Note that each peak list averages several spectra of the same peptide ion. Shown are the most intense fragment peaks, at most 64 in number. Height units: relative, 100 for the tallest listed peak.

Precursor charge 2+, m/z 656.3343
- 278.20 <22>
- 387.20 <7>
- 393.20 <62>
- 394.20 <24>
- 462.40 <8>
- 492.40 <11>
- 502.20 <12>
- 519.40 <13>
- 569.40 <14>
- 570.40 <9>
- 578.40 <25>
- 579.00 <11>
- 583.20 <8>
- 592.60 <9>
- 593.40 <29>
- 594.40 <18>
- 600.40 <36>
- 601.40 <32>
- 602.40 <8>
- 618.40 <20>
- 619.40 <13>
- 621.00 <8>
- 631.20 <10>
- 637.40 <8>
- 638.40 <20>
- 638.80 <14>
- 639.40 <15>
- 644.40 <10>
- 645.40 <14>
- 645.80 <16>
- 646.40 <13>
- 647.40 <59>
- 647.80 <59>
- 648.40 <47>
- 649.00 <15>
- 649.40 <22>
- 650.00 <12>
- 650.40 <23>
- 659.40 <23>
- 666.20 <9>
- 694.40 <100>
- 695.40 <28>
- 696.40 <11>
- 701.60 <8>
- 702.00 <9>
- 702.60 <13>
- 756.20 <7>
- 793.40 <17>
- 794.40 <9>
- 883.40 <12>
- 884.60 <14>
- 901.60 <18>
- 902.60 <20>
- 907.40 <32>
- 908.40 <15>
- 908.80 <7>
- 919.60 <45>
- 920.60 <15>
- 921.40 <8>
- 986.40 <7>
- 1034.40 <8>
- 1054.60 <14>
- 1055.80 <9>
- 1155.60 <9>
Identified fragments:
  278.20 y2+
  393.20 y3+
  492.40 y4+
  593.40 y5+
  694.40 y6+
  793.40 y7+
  907.40 y8+
  1054.60 y9+
  1155.60 y10+
  578.40 y10++
  519.40 b5+
  618.40 b6+
  919.60 b9+
  1034.40 b10+
  387.20 b4-H2O+
  502.20 b5-NH3+
  600.40 b6-H2O+
  901.60 b9-H2O+
  902.60 b9-NH3+
  647.80 prec-H2O++
  695.40 y6+ 13C
  794.40 y7+ 13C
  908.40 y8+ 13C
  920.60 b9+ 13C
Best candidate: GVTFNVTTVDMK - near certain, 99%
Formula: C57H94N14O19S; Theoretical neutral mass: 1310.6540 Da; Explained intensity: 51%; Bond coverage: 9 of 11; Residues the ladder does not order: G1-V2, M11-K12

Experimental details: Sample source (organism): Danio rerio. The data were collected using CID fragmentation. MS2 resolution: low (0.5 m/z tolerance).